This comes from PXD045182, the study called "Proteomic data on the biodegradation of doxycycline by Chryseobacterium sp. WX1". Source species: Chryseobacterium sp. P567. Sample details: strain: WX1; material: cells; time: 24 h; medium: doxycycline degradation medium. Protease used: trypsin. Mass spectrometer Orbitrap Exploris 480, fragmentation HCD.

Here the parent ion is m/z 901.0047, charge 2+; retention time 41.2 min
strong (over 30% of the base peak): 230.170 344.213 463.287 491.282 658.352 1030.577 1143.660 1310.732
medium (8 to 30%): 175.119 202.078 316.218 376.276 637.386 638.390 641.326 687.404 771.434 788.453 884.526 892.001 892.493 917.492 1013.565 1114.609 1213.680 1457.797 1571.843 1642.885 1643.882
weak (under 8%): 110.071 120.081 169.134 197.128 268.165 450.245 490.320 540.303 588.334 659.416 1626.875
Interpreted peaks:
120.081	imm. F
169.134	internal PV-CO
175.119	y1+
197.128	internal PV
230.170	cleaved tag
268.165	internal PVA
316.218	a1+
344.213	b1+
463.287	a2+
491.282	b2+
540.303	internal PVTEL
588.334	b3+
641.326	y6-NH3+
658.352	y6+
687.404	b4+
771.434	y7+
788.453	b5+
884.526	y8+
892.001	p-H2O++
892.493	p-NH3++
917.492	b6+
1013.565	y9+
1030.577	b7+
1114.609	y10+
1143.660	b8+
1213.680	y11+
1310.732	y12+
1457.797	y13+
Putative peptide: [+229.1629]-NFPVTELIPVASER 0.99
Molecular formula: C79[13C]4H134N19[15N]O24
Monoisotopic mass: 1799.9984 Da
Precursor mass error: -2.0 ppm
Bond coverage: 9 of 13
Neutral mass: 1799.995 Da